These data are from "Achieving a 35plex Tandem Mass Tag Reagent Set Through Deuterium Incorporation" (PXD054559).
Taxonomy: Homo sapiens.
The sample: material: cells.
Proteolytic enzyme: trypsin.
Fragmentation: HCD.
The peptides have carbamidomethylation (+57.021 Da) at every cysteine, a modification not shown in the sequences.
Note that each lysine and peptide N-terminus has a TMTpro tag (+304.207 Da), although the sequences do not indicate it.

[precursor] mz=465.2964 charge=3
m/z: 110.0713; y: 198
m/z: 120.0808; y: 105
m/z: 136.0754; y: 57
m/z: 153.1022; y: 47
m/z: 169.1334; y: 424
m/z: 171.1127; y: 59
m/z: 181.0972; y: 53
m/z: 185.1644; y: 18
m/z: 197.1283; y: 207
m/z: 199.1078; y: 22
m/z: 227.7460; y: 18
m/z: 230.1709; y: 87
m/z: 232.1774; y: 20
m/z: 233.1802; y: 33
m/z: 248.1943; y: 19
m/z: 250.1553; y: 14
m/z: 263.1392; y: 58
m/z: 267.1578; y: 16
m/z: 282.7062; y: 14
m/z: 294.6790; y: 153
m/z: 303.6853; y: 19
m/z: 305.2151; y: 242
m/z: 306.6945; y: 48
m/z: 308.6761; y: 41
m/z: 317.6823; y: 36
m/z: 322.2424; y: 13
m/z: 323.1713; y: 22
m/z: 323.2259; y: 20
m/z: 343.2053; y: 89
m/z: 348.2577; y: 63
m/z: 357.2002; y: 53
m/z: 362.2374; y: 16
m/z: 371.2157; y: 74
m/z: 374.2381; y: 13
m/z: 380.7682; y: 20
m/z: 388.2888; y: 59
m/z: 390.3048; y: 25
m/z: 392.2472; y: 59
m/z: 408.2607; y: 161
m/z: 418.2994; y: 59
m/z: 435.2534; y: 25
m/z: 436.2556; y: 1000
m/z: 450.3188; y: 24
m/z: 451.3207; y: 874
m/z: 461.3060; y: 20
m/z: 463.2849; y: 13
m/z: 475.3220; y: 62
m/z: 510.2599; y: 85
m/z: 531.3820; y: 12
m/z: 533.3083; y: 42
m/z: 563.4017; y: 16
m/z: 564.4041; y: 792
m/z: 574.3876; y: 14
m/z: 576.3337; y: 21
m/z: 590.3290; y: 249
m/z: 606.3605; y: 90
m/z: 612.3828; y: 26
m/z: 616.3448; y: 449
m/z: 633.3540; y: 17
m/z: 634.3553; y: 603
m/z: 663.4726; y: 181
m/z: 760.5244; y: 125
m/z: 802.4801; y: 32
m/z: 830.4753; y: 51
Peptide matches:
* MPTPVIK: 99%
Chemical formula: C52[13C]14H114N10[15N]4O15S
Precursor error: +1.0 ppm
Explained intensity: 72%
Cleavages seen: 6 of 6
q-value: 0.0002
Protein: Fumarate hydratase, mitochondrial (FH, P07954)
Location: 88-94
Species: Homo sapiens
Measured neutral mass: 1392.867 Da
Order taken from the database: none
Fragment assignments:
436.26 → b1
451.32 → y1
564.40 → y2
634.36 → b3
616.34 → b3-H2O
169.13 → PV-CO internal
305.22 → cleaved tag
197.13 → PV internal
663.47 → y3
408.26 → a1
760.52 → y4
606.36 → a3
171.11 → PT-CO internal
181.10 → PT-H2O internal
830.48 → b5
533.31 → b2
802.48 → a5
199.11 → PT internal
380.77 → y4++
282.71 → y2++